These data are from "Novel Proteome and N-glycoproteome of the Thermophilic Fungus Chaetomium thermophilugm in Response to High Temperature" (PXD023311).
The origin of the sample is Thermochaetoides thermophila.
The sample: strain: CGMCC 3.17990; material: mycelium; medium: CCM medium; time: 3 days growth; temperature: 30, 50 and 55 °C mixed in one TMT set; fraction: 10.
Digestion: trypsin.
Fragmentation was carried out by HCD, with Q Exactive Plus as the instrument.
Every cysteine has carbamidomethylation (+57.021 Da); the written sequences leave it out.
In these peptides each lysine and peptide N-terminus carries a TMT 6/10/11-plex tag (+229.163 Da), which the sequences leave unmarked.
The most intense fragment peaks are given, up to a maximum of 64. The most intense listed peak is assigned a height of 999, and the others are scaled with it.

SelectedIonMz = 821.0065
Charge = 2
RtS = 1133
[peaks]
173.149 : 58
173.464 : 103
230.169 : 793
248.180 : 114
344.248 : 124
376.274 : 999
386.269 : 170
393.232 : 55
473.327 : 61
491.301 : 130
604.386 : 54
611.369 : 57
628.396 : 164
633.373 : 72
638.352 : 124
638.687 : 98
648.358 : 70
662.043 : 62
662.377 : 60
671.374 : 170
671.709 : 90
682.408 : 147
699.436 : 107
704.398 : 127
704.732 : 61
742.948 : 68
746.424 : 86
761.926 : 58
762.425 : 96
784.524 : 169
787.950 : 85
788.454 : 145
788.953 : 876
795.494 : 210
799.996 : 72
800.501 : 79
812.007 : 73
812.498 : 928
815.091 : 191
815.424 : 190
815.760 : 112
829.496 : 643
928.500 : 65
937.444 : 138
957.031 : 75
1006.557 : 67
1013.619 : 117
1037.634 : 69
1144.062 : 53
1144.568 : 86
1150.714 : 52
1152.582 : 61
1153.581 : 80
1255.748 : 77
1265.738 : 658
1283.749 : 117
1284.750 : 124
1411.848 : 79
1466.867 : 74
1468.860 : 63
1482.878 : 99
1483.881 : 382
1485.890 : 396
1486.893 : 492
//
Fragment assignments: 376.27 (y1) | 812.50 (p-NH3++) | 230.17 (cleaved tag) | 1265.74 (b9) | 829.50 (y5) | 795.49 (b5-NH3) | 386.27 (b1) | 628.40 (b3) | 682.41 (b4-NH3) | 491.30 (y2) | 1013.62 (y7) | 699.44 (b4) | 1255.75 (y9) | 812.01 (p-H2O++) | 633.37 (b9++) | 1037.63 (b7) | 611.37 (b3-NH3) | 604.39 (y3) | 1150.71 (b8)
Plausible peptides:
1) RIEAIPQIDK: confident, 99%
Modified residues: only the fixed ones | Chemical formula: C68[13C]8H131N17[15N]2O20 | Error: -2.6 ppm | Explained intensity: 48% | Source protein: Glutathione S-transferase class-mu 26 kDa isozyme (P08515) | Location: 182-191 | Neutral mass: 1639.998 Da | Residues the ladder does not order: I2-E3, P6-Q7